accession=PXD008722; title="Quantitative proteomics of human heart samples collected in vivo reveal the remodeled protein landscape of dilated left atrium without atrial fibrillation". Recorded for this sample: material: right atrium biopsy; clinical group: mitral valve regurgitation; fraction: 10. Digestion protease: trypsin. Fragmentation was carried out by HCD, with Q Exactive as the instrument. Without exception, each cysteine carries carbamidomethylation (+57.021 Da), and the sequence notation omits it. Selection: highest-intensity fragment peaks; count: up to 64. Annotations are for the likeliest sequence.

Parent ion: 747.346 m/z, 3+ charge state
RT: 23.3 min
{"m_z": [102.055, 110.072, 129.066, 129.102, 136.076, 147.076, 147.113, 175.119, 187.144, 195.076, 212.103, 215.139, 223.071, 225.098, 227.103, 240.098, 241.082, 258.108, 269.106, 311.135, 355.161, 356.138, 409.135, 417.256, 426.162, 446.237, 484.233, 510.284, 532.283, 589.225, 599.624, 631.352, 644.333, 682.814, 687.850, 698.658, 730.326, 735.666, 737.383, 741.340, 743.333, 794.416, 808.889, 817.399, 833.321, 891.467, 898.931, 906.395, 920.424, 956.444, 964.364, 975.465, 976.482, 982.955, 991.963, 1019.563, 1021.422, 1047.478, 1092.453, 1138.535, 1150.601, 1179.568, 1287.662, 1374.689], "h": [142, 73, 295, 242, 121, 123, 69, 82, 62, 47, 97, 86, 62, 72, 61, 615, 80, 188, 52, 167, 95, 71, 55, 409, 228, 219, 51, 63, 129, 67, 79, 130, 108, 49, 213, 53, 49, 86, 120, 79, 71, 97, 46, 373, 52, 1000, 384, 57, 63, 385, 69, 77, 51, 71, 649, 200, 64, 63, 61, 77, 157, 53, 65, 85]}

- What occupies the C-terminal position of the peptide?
  Arginine, i.e. R.

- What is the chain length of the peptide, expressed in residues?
  The peptide has 19 residues.

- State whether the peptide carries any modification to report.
  No, there is none to report.

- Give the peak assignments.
  - y1 +R, 175.119
- y4 +GKG, 417.256
- y5 +D, 532.283
- y6 +V, 631.352
- y7 +Y, 794.416
- y8 +P, 891.467
- y8 2+, 446.237
- y9 +K, 1019.563
- y9 2+, 510.284
- y10 +M, 1150.601
- y11 +H, 1287.662
- y11 2+, 644.333
- y12 +S, 1374.689
- y12 2+, 687.850
- y13 2+ +V, 737.383
- y14 2+ +C, 817.399
- y15 2+ +Y, 898.931
- y16 2+ +D, 956.444
- y17 2+ +A, 991.963
- b2 +EQ, 258.108
- y14-NH3 2+, 808.889
- y17-H2O 2+, 982.955
- y18-NH3 2+, 1047.478
- b2-H2O, 240.098
- b2-NH3, 241.082
- b3-H2O, 311.135
- b4-H2O, 426.162
- b5-H2O, 589.225
- a1, 102.055
- prec-H2O 3+, 741.340
- internal SH, 225.098
- internal HM, 269.106
- internal SHM, 356.138
- internal SHMK, 484.233
- Imm-H, 110.072
- Imm-Y, 136.076

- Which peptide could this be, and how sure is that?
  EQADYCVSHMKPYVDGKGR
Confidence in the match: 0.99

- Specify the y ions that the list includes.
  y1, y4, y5, y6, y7, y8, y9, y10, y11, y12, y13, y14, y15, y16 and y17.

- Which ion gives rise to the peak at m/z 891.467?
  What appears at m/z 891.467 is y8, namely the last 8 residues (PYVDGKGR), charge 1+.

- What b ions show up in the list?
  b2.